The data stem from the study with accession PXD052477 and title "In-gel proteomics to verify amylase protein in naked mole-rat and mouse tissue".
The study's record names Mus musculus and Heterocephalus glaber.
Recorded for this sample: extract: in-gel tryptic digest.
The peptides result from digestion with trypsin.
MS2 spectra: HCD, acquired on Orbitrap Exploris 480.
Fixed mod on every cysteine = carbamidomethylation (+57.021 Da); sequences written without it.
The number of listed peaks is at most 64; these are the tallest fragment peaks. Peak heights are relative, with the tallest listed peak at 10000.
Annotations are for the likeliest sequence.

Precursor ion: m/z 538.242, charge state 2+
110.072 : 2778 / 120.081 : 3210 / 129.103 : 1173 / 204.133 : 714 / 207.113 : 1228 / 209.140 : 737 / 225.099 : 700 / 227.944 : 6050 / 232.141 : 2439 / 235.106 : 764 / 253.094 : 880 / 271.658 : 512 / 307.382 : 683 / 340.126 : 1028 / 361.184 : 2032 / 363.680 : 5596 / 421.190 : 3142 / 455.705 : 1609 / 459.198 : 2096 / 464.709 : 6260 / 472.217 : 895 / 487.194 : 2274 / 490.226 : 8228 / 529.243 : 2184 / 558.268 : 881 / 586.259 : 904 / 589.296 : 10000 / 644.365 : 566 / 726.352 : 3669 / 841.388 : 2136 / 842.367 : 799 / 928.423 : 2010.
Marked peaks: 232.141 (y2), 361.184 (y3), 490.226 (y4), 589.296 (y5), 726.352 (y6), 363.680 (y6++), 841.388 (y7), 421.190 (y7++), 928.423 (y8), 464.709 (y8++), 235.106 (b2), 487.194 (b4), 586.259 (b5), 472.217 (y4-H2O), 455.705 (y8-H2O++), 207.113 (a2), 459.198 (a4), 558.268 (a5), 529.243 (prec-H2O++), 225.099 (DH-CO internal), 253.094 (DH internal), 340.126 (SDH internal), 110.072 (immonium H), 120.081 (immonium F)
Assignment: FSDHVEEGR
Certainty: strong
Calculated monoisotopic mass: 1074.4730 Da | Bond coverage: 7 of 8 | Protein: Dimethylaniline monooxygenase [N-oxide-forming] 3 (LOC101711325, G5BGT6) | Observed mass: 1074.469 Da